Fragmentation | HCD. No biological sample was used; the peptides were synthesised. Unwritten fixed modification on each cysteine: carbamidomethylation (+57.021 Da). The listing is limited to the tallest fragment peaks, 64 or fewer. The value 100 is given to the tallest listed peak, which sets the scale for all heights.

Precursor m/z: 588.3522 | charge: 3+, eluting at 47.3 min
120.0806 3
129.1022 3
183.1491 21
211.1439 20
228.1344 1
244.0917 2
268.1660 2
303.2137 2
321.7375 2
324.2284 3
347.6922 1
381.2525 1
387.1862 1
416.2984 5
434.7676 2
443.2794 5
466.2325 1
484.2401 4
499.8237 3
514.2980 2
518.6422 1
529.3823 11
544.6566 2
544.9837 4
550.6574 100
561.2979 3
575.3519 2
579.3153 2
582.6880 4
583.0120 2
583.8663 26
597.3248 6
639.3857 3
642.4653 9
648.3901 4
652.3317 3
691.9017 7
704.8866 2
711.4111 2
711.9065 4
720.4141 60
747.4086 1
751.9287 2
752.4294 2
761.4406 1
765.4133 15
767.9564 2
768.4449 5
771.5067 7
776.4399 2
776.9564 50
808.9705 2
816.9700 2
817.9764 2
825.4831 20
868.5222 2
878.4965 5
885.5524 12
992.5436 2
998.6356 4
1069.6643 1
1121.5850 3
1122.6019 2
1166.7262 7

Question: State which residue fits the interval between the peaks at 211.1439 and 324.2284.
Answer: A residue mass of 113.0841, that of leucine or isoleucine (L/I), matches the observed gap of 113.0845.

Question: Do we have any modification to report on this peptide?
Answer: No, there is none to report.

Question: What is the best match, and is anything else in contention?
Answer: LPLGSEPALNELLLRK
P(correct): 99%
Also possible: n/a

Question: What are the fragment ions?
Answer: 129.1022 y1-18 | 183.1491 a2 | 211.1439 b2 | 228.1344 int(LN) | 244.0917 int(NE) | 268.1660 int(PLG) | 303.2137 y2 | 321.7375 y5^2+ | 324.2284 b3 | 381.2525 b4 | 387.1862 int(LGSE) | 416.2984 y3 | 434.7676 y7-17^2+ | 443.2794 y7^2+ | 484.2401 int(PLGSE) | 499.8237 y8^2+ | 529.3823 y4 | 550.6574 y15^3+ | 575.3519 y10-17^2+ | 579.3153 b6-18 | 583.8663 y10^2+ | 597.3248 b6 | 639.3857 y11-18^2+ | 642.4653 y5 | 648.3901 y11^2+ | 691.9017 y12^2+ | 711.4111 y13-18^2+ | 711.9065 y13-17^2+ | 720.4141 y13^2+ | 747.4086 b8-18 | 765.4133 b8 | 767.9564 y14-18^2+ | 768.4449 y14-17^2+ | 771.5067 y6 | 776.9564 y14^2+ | 808.9705 b15^2+ | 816.9700 y15-17^2+ | 825.4831 y15^2+ | 868.5222 y7-17 | 878.4965 b9 | 885.5524 y7 | 992.5436 b10 | 998.6356 y8 | 1069.6643 y9 | 1121.5850 b11 | 1166.7262 y10